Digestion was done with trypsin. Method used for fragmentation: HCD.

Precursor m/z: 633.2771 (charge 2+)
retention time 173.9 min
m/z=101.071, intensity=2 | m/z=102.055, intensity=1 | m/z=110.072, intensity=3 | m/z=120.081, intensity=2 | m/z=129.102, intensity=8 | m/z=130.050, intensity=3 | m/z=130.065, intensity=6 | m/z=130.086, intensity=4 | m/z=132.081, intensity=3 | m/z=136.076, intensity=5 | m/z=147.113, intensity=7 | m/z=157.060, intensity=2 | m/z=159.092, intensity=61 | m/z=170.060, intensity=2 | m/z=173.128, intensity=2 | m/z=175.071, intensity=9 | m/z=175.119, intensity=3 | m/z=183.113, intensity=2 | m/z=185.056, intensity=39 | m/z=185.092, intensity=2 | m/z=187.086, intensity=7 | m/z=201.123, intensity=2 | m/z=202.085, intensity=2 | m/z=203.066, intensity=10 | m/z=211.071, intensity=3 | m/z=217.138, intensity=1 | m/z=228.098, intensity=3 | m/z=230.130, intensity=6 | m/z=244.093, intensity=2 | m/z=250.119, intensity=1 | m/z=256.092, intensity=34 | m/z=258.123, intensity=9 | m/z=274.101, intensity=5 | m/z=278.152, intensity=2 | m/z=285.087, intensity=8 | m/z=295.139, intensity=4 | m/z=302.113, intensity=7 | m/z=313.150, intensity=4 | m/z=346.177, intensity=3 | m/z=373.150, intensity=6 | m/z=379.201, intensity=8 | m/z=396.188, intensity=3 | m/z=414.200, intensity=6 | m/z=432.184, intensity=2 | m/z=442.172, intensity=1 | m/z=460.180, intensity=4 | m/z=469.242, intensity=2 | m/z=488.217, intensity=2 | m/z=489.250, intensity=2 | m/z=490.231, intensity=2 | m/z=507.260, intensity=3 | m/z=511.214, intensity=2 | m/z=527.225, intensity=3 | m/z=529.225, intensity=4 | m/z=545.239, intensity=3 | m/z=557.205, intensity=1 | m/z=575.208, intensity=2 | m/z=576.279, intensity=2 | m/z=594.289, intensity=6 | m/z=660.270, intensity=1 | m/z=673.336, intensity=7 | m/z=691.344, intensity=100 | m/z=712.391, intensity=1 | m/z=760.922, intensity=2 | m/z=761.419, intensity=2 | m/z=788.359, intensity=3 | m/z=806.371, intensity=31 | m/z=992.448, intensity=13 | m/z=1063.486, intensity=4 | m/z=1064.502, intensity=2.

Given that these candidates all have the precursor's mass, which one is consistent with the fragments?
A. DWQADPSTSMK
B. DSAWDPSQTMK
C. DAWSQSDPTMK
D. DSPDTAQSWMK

Selected: B, DSAWDPSQTMK. Series b and y, matched ions: 3 for A, 14 for B, 6 for C and 4 for D.

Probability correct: 0.99
Assigned peaks:
147.113 → y1
278.152 → y2
379.201 → y3
507.260 → y4
594.289 → y5
691.344 → y6
346.177 → y6(2+)
806.371 → y7
992.448 → y8
1063.486 → y9
203.066 → b2
274.101 → b3
460.180 → b4
575.208 → b5
129.102 → y1-H2O
130.086 → y1-NH3
489.250 → y4-H2O
490.231 → y4-NH3
576.279 → y5-H2O
673.336 → y6-H2O
788.359 → y7-H2O
488.217 → y8-NH3(2+)
185.056 → b2-H2O
256.092 → b3-H2O
442.172 → b4-H2O
175.071 → a2
432.184 → a4
185.092 → int. PS
230.130 → int. AW-CO
258.123 → int. AW
295.139 → int. PSQ-H2O
302.113 → int. WD
313.150 → int. PSQ
373.150 → int. AWD
414.200 → int. PSQT
545.239 → int. PSQTM
101.071 → immonium Q
159.092 → immonium W